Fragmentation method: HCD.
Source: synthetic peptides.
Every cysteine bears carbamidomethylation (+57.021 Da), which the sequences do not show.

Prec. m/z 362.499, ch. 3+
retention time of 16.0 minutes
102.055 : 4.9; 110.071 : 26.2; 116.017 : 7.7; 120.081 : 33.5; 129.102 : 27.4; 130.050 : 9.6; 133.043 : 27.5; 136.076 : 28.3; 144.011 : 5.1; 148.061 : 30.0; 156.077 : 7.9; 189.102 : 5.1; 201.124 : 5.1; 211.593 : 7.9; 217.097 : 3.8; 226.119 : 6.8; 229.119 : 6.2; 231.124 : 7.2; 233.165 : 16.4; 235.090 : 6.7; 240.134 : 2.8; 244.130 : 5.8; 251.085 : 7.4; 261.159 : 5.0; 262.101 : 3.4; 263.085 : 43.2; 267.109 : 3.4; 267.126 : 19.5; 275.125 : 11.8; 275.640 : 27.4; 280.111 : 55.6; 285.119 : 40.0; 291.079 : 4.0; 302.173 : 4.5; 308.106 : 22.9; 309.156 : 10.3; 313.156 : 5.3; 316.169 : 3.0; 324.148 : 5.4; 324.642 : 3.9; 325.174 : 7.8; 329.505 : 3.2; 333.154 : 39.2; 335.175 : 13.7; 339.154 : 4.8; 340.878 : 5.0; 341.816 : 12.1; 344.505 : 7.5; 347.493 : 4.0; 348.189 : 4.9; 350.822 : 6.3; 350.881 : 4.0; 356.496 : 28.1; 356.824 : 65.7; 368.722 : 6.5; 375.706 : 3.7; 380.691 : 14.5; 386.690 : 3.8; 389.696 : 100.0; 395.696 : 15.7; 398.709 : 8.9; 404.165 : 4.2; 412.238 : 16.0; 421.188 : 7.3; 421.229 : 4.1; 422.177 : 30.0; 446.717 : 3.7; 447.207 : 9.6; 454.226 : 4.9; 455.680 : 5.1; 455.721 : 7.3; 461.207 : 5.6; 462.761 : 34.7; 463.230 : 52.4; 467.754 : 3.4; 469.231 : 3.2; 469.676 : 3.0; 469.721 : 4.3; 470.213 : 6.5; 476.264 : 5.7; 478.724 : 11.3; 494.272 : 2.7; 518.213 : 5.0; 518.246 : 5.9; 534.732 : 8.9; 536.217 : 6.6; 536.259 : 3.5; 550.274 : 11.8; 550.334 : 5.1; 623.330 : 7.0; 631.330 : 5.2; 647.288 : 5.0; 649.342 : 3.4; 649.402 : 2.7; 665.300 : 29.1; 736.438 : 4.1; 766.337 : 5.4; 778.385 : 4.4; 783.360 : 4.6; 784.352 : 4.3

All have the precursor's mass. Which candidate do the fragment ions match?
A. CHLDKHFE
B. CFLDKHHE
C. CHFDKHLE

Option B, CFLDKHHE. The b and y ions that match come to 3 for A, 15 for B and 3 for C.

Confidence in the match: 99%
Ions assigned:
mz,ion
389.696,y6++
356.824,parent-NH3+++
280.111,a2
463.230,y7++
285.119,y2
333.154,y5++
120.081,F immonium
422.177,y3
148.061,y1
665.300,y5
356.496,parent-H2O+++
133.043,a1
275.640,y4++
110.071,H immonium
308.106,b2
267.126,y4-NH3++
233.165,internal FL-CO
380.691,y6-H2O++
550.274,y4
275.125,internal HH
309.156,y7+++
130.050,y1-H2O
211.593,y3++
421.188,b3
536.217,b4
229.119,internal LD
518.246,internal DKHH
244.130,internal DK
461.207,b7-NH3++
324.148,b5-NH3++
201.124,internal LD-CO
647.288,b5-NH3
261.159,internal FL
102.055,E immonium
454.226,y7-H2O++
783.360,b6-H2O
778.385,y6
784.352,b6-NH3
469.721,b7++
404.165,y3-H2O
324.642,y5-NH3++
267.109,y2-H2O
494.272,internal LDKH